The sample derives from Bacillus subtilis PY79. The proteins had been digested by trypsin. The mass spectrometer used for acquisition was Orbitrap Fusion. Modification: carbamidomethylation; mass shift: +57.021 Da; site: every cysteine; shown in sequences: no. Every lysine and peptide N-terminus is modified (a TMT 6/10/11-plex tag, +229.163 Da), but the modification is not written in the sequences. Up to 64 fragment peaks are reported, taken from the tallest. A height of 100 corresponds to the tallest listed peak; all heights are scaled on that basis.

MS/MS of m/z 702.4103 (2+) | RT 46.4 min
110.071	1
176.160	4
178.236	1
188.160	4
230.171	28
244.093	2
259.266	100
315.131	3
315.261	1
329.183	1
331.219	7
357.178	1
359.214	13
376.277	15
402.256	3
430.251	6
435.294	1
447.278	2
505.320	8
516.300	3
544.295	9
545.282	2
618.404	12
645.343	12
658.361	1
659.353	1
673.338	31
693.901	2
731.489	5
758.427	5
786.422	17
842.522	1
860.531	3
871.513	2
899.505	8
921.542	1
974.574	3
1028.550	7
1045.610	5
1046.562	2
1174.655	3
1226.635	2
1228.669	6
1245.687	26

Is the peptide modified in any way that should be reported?
No, nothing to report.

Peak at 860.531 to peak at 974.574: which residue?
With a residue mass of 114.043, asparagine (N) matches the gap of 114.043.

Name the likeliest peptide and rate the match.
EANEILEK [confident]

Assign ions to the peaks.
y1 = 376.277, y2 = 505.320, y3 = 618.404, y4 = 731.489, y5 = 860.531, y6 = 974.574, y7 = 1045.610, b1 = 359.214, b2 = 430.251, b3 = 544.295, b4 = 673.338, b5 = 786.422, b6 = 899.505, b7 = 1028.550, y5-H2O = 842.522, a1 = 331.219, a2 = 402.256, a3 = 516.300, a4 = 645.343, a5 = 758.427, a6 = 871.513, precursor-NH3++ = 693.901, int NE = 244.093, int ANE = 315.131, int NEI = 357.178, whole tag = 230.171

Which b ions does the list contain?
b1, b2, b3, b4, b5, b6 and b7.

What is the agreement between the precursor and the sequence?
That is an error of -0.9 ppm, since the calculated m/z is 702.4109.